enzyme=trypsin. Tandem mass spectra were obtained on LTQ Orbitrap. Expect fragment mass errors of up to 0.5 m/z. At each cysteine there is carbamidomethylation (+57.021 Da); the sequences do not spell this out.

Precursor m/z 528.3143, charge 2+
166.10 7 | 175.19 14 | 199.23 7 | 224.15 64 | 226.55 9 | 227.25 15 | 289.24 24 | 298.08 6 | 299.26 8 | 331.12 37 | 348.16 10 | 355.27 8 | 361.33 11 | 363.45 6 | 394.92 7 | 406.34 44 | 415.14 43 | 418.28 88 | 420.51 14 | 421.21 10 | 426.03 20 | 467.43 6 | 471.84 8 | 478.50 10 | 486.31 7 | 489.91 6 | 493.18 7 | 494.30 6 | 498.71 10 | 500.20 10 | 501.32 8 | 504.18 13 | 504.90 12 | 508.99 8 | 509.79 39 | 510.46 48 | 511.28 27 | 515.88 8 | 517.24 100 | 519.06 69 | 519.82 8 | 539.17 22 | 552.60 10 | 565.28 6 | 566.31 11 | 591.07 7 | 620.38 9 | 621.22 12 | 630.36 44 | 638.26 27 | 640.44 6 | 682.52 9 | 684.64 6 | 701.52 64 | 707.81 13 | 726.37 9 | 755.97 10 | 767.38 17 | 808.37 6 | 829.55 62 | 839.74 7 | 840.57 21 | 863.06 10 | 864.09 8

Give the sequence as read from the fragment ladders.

The neutral mass calculated from the precursor m/z 528.3143 and charge 2+ is 1054.614 Da.

y ions, from the C-terminus, starting at water plus a proton (19.018):
y1 175.19: +156.17 = R
y2 289.24: +114.05 = N
y3 418.28: +129.04 = E
y4 517.24: +98.96 = V
y5 630.36: +113.12 = L/I
y6 701.52: +71.16 = A
y7 829.55: +128.03 = K/Q
Taking the last y ion from MH+ leaves 226.07 = possibly E + P, or L/I + L/I (order not shown)

b series (read from the N-terminus; start 1.007, a proton):
b2 227.25: +226.24 = possibly E + P, or L/I + L/I (order not shown)
b3 355.27: +128.02 = K/Q
b(n) 767.38: +412.11 = an unresolved gap
Last b ion to MH+ minus water: 270.23 = possibly N + R (order not shown)

Reading, N- to C-terminus: [226.24 Da](K/Q)ALVENR (unresolved stretches are given as masses). Any L could be I.

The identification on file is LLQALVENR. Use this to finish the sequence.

- LL: calculated 226.168, observed 226.24
Peptide mass: 1054.613 Da (calculated).

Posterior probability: 99%
Peak annotations:
  175.19 y1 +R
  289.24 y2 +N
  418.28 y3 +E
  517.24 y4 +V
  630.36 y5 +L
  701.52 y6 +A
  829.55 y7 +Q
  415.14 y7^2+
  471.84 y8^2+ +L
  227.25 b2 +LL
  355.27 b3 +Q
  767.38 b7
  500.20 y4-17
  620.38 b6-18
  199.23 a2
  519.06 parent-18^2+